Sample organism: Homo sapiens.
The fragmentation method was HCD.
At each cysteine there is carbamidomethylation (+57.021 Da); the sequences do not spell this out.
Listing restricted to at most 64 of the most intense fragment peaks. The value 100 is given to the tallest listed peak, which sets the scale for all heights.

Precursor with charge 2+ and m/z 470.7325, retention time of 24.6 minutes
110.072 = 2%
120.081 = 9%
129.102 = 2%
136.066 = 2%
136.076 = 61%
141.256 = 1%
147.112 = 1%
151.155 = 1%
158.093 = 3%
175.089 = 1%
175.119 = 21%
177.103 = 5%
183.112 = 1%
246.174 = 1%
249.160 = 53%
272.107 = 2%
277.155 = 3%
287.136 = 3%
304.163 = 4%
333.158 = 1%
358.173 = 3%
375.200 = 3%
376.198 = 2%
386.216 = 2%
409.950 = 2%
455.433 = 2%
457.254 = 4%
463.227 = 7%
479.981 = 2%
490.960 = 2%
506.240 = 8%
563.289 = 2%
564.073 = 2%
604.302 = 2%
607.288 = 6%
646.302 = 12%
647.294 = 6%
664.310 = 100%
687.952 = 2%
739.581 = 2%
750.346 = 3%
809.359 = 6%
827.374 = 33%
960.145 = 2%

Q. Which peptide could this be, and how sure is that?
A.
- IYGTMAER [very strong]

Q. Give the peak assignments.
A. 175.119: y1, 304.163: y2, 375.200: y3, 506.240: y4, 607.288: y5, 664.310: y6, 827.374: y7, 277.155: b2, 158.093: y1-NH3, 287.136: y2-NH3, 358.173: y3-NH3, 646.302: y6-H2O, 809.359: y7-H2O, 249.160: a2, 136.076: immonium Y

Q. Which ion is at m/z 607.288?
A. m/z 607.288 represents y5, namely the last 5 residues (TMAER), charge 1+.